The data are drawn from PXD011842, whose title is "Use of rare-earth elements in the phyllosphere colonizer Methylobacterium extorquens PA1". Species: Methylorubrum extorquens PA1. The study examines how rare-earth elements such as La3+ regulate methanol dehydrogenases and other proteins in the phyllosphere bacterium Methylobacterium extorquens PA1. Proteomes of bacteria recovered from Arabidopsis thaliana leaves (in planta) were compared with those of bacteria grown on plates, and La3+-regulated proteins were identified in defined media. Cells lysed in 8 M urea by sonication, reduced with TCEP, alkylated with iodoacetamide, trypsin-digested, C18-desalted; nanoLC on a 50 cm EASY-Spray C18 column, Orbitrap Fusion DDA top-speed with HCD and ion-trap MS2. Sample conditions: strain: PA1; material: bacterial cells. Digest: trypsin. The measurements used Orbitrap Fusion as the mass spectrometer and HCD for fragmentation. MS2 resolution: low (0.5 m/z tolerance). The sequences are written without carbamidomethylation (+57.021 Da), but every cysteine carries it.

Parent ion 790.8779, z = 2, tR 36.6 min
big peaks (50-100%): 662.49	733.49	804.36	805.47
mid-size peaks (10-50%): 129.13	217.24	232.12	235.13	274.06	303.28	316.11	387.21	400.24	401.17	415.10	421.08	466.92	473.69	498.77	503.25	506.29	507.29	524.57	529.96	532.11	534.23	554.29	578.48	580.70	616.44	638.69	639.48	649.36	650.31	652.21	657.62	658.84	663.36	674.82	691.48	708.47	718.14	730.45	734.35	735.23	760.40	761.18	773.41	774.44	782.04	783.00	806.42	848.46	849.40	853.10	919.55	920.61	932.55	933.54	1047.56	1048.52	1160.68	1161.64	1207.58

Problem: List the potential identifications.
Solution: FSADLDKAAGACAAGR, 0.99

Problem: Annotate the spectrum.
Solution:
y(2)	232.12
y(3)	303.28
y(7)	662.49
y(8)	733.49
y(9)	804.36
y(10)	932.55
y(10)++	466.92
y(11)	1047.56
y(12)	1160.68
y(12)++	580.70
b(2)	235.13
b(4)	421.08
b(6)	649.36
b(8)	848.46
b(9)	919.55
b(12)	1207.58
b(2)-H2O	217.24
b(7)-NH3	760.40
a(5)	506.29
y(11)++ or b(11)++	524.57
y(5) or b(5)	534.23
prec-H2O++	782.04
y(7) iso1	663.36
y(8) iso1	734.35
y(9) iso1	805.47
b(8) iso1	849.40
y(10) iso1	933.54
y(12) iso1	1161.64